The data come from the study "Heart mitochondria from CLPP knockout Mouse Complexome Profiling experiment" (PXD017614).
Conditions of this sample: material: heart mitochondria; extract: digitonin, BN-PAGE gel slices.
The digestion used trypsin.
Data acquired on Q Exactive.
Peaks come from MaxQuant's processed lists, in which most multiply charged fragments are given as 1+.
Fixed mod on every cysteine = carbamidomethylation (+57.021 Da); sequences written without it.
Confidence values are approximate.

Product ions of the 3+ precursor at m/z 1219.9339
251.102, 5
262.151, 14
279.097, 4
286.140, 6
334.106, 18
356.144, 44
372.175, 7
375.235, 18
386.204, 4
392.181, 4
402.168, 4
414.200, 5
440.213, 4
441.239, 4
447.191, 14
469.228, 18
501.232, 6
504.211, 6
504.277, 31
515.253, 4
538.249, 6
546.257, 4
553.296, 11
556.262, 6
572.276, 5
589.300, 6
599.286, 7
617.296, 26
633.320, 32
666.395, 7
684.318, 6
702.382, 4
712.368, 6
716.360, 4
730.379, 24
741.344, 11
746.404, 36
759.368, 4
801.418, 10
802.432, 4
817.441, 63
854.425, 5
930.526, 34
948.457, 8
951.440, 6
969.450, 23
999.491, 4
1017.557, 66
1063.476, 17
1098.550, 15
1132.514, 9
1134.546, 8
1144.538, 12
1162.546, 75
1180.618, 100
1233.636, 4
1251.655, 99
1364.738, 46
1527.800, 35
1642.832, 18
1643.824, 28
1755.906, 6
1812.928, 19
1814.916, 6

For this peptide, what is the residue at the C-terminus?
Arginine, written R.

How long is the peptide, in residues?
34 residues in total.

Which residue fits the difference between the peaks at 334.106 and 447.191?
The gap amounts to 113.085; the matching residue is leucine or isoleucine (L/I) at residue mass 113.084.

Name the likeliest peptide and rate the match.
* M[+15.9949]GELGLLAM[+15.9949]DVPEELSGAGLDYLAYSIALEEISR, 99%

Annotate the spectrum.
1180.618 y10; 1251.655 y11; 1162.546 b11; 1017.557 y9; 817.441 y7; 1364.738 y12; 356.144 int(PEE); 746.404 y6; 1527.800 y13; 930.526 y8; 633.320 y5; 504.277 y4; 1643.824 y14 M+1; 617.296 b6; 730.379 b7; 1812.928 y16; 1642.832 y14; 469.228 int(PEEL); 334.106 b3; 375.235 y3; 1063.476 b10; 1098.550 b11-CH4SO; 262.151 y2; 447.191 b4; 1144.538 b11-H2O; 553.296 b6-CH4SO; 801.418 b8; 948.457 b9; 1134.546 a11; 372.175 int(EEL); 599.286 b6-H2O; 1755.906 y15; 712.368 b7-H2O; 286.140 int(GLD); 504.211 b5; 556.262 int(PEELS); 589.300 a6; 251.102 int(YS); 279.097 int(DY); 440.213 b5-CH4SO; 1233.636 y11-H2O; 392.181 int(LDY); 702.382 a7

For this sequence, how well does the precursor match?
-1.2 ppm, based on a calculated m/z of 1219.9353.

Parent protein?
Short-chain specific acyl-CoA dehydrogenase, mitochondrial (Acads, Q07417), residues 74 to 107.

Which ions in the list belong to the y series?
y2, y3, y4, y5, y6, y7, y8, y9, y10, y11, y12, y13, y14, y15 and y16.

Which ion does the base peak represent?
The annotation at m/z 1180.618 is y10, which stands for the last 10 residues (YSIALEEISR), charge 1+.